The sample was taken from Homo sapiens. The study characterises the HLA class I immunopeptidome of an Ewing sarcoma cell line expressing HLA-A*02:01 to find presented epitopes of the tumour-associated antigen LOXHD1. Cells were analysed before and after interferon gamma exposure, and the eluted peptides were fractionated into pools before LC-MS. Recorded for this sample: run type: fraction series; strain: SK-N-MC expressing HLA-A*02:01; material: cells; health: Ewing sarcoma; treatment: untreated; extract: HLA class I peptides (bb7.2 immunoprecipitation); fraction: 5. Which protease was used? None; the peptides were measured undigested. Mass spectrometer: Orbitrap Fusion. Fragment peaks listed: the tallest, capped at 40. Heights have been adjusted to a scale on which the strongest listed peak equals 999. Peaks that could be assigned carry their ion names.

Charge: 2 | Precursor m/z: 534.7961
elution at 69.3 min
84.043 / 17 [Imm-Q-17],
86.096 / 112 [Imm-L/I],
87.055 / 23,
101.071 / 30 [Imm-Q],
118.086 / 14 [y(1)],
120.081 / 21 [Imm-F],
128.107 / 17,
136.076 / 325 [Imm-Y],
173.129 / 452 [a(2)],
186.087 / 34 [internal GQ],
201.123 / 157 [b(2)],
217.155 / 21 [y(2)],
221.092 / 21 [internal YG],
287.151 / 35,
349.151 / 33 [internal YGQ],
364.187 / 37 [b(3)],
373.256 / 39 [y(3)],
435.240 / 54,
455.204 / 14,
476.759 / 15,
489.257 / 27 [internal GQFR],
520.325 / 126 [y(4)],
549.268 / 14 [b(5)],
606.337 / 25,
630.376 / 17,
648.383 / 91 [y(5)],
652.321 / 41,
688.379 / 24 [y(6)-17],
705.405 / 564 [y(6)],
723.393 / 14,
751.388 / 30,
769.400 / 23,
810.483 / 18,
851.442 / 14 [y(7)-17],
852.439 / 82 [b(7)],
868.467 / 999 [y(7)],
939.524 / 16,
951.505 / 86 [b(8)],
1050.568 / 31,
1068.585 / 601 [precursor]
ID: SLYGQFRVV
Conf.: 99%
Mods: none; Elemental formula: C50H77N13O13; Monoisotopic mass: 1067.5764 Da; Precursor error: +1.2 ppm; Intensity explained: 91%; Bonds covered: 7 of 8; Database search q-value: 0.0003; Organism: Homo sapiens; Neutral mass: 1067.578 Da; Residues whose order the peaks leave open: S1-L2